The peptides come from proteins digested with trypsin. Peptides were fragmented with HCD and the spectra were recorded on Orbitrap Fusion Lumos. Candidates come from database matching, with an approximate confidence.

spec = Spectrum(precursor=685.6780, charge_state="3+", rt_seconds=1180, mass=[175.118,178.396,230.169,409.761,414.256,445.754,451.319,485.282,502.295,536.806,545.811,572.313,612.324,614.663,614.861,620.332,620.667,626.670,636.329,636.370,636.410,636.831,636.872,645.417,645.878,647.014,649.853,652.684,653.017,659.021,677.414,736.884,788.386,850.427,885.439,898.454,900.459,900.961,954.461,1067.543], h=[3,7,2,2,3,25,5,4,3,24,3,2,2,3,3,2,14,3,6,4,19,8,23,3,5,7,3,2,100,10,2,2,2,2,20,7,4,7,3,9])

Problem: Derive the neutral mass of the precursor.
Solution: It comes to 2054.012 Da, via (m/z − 1.00728) × 3.

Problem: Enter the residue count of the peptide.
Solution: It contains 16 residues.

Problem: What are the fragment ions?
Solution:
m/z 175.118: y_1 +R
m/z 485.282: y_5
m/z 572.313: y_6 +S
m/z 788.386: y_8 +ES
m/z 885.439: y_9 +P
m/z 445.754: b_5++
m/z 502.295: b_6++ +I
m/z 954.461: y_10-H3PO4
m/z 1067.543: y_11-H3PO4
m/z 536.806: b_7-H3PO4++
m/z 649.853: b_9-H3PO4++
m/z 736.884: b_11-H3PO4++
m/z 653.017: p-H3PO4+++

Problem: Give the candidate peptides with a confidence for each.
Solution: [TMTpro]-RVTNDIS[Phospho]PESSPGVGR
Match probability: 99%

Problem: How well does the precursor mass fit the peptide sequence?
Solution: The m/z calculates to 685.6779, so the error is +0.2 ppm.

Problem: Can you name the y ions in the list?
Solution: y1, y5, y6, y8 and y9.

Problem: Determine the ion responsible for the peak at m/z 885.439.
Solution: The identity of the m/z 885.439 peak is y_9: the last 9 residues (PESSPGVGR), charge 1+.